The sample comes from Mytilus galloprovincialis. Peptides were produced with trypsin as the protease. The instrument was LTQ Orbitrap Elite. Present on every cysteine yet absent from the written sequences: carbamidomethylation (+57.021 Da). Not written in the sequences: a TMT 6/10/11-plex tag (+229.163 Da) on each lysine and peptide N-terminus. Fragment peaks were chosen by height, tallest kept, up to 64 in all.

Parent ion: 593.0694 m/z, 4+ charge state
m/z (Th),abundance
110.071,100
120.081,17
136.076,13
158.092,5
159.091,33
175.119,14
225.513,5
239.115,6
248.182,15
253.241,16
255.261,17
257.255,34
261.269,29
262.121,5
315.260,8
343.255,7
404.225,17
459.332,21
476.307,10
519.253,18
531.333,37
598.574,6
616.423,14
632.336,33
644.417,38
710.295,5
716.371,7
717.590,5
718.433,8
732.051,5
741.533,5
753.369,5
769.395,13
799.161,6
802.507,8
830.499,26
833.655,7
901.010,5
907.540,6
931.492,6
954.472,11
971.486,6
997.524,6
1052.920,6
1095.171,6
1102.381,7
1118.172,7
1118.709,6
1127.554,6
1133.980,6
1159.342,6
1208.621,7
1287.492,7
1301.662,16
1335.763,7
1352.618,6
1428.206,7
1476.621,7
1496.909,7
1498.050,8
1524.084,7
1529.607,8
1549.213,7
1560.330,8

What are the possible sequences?
ITSLWHTSLFNAHIDTQR
Reliability: secure, 99%

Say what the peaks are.
110.071 (immonium H), 644.417 (b_4), 531.333 (b_3), 159.091 (immonium W), 632.336 (y_5), 830.499 (b_5), 519.253 (y_4), 120.081 (immonium F), 404.225 (y_3), 1301.662 (y_11), 616.423 (a_4), 175.119 (y_1), 769.395 (y_6), 954.472 (y_8), 315.260 (a_1), 802.507 (a_5), 343.255 (b_1), 239.115 (int(HT)), 158.092 (y_1-NH3), 262.121 (int(FN))

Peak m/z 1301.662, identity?
The peak at m/z 1301.662 is the ion y_11, which here means the last 11 residues (SLFNAHIDTQR), charge 1+.

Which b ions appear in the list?
b1, b3, b4 and b5.